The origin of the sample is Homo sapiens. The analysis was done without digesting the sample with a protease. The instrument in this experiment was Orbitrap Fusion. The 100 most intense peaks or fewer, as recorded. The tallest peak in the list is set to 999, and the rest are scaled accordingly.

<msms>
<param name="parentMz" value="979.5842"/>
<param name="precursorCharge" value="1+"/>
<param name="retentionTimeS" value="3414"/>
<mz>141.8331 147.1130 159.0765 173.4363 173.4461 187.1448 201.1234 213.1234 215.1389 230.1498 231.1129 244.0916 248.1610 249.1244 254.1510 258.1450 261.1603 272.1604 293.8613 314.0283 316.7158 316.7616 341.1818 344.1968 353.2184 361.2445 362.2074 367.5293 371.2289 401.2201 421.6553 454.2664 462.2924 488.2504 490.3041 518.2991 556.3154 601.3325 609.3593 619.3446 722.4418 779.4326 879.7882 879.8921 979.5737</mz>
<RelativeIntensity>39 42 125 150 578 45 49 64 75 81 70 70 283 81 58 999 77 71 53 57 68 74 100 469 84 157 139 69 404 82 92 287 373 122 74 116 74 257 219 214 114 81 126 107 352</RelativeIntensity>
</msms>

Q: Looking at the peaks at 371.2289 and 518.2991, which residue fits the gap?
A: The match is phenylalanine (F): gap 147.0702, residue mass 147.0684.

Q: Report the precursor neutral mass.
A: The calculation (m/z − 1.00728) × 1 returns 978.577 Da.

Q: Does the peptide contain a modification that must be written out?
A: No, nothing to report.

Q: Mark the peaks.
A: y1 at 147.1130 | b2 at 159.0765 | int(TI-CO) at 187.1448 | int(TI) at 215.1389 | a3 at 230.1498 | int(FT-H2O) at 231.1129 | y2 at 248.1610 | int(FT) at 249.1244 | b3 at 258.1450 | int(LF) at 261.1603 | int(LFT-H2O) at 344.1968 | b4-H2O at 353.2184 | y3 at 361.2445 | int(LFT) at 362.2074 | b4 at 371.2289 | y4 at 462.2924 | a5 at 490.3041 | b5 at 518.2991 | b6-H2O at 601.3325 | y5 at 609.3593 | b6 at 619.3446 | y6 at 722.4418

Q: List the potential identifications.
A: SAVLFTITK
Confidence in the match: 99%

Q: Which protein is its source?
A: Ribosomal protein S6 kinase alpha-3 (RPS6KA3, P51812), residues 517 to 525.

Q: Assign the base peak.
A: The signal at m/z 258.1450 corresponds to b3, namely the first 3 residues (SAV), charge 1+.

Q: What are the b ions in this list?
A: b2, b3, b4, b5 and b6.

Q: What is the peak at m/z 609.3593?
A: The signal at m/z 609.3593 is annotated y5: the last 5 residues (FTITK), charge 1+.